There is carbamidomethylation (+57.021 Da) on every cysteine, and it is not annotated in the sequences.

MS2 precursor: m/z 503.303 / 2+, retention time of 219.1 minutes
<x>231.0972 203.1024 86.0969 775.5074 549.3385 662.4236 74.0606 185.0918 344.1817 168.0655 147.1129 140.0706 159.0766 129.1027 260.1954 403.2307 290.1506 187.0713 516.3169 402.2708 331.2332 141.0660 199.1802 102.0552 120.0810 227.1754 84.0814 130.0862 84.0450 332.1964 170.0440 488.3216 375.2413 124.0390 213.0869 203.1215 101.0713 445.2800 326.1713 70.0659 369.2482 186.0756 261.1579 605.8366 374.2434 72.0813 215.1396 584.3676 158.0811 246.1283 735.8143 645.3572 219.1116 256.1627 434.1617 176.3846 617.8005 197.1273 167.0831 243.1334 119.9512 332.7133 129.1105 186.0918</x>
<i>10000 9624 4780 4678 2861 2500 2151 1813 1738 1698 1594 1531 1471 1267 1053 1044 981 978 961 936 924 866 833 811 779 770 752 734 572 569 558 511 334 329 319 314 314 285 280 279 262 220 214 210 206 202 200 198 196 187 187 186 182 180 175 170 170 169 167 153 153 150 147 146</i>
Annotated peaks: 147.1129 y1 | 260.1954 y2 | 331.2332 y3 | 402.2708 y4 | 549.3385 y5 | 662.4236 y6 | 775.5074 y7 | 231.0972 b2 | 344.1817 b3 | 129.1027 y1-H2O | 130.0862 y1-NH3 | 213.0869 b2-H2O | 326.1713 b3-H2O | 74.0606 a1 | 203.1024 a2 | 199.1802 int(LL-CO) | 215.1396 int(EL-CO) | 219.1116 int(FA) | 227.1754 int(LL) | 243.1334 int(EL) | 261.1579 int(LF) | 290.1506 int(FAA) | 332.1964 int(LFA) | 374.2434 int(LLF) | 403.2307 int(LFAA) | 445.2800 int(LLFA) | 84.0450 immonium E-H2O | 84.0814 immonium K-NH3 | 86.0969 immonium L/I | 102.0552 immonium E | 120.0810 immonium F
Proposed peptides: {"TELLFAALK": 0.99}
PTMs: none | Chemical formula: C48H80N10O13 | Theoretical neutral mass: 1004.5906 Da | Organism: Homo sapiens | Precursor neutral mass: 1004.591 Da | Order taken from the database: T1-E2

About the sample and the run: The sample analysed here came from Homo sapiens. The sample: material: peripheral blood mononuclear cell nuclear extract; treatment: none (nuclear proteome); extract: nuclear extract, FASP digest; method: label-free, SAX fractionation; fraction: SAX pH 8. Proteolytic enzyme: trypsin. These are HCD spectra.